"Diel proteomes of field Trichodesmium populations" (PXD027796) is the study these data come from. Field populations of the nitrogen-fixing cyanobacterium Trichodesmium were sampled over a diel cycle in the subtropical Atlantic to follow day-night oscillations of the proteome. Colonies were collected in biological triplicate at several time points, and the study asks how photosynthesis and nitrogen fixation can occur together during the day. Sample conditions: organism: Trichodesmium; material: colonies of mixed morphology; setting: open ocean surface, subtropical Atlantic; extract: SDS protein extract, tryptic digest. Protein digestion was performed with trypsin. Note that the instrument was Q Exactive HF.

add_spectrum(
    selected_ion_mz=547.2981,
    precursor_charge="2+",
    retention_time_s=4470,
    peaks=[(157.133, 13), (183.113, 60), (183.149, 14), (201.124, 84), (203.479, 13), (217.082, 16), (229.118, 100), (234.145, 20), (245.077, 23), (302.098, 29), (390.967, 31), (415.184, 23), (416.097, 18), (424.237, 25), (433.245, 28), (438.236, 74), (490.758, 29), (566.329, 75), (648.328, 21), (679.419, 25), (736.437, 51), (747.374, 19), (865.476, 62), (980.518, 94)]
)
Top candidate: LDEGIKGFSK [high]
PTMs: none
Calculated monoisotopic mass: 1092.5815 Da
Matched intensity: 80%
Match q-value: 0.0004
Residues whose order the peaks leave open: G7-F8, S9-K10
Peaks accounted for: 229.118 -> b2, 980.518 -> y9, 201.124 -> a2, 566.329 -> y5, 438.236 -> y4, 865.476 -> y8, 736.437 -> y7, 302.098 -> internal-DEG, 490.758 -> y9(2+), 433.245 -> y8(2+), 679.419 -> y6, 424.237 -> y8-H2O(2+), 415.184 -> b4, 245.077 -> internal-DE, 234.145 -> y2, 217.082 -> internal-DE-CO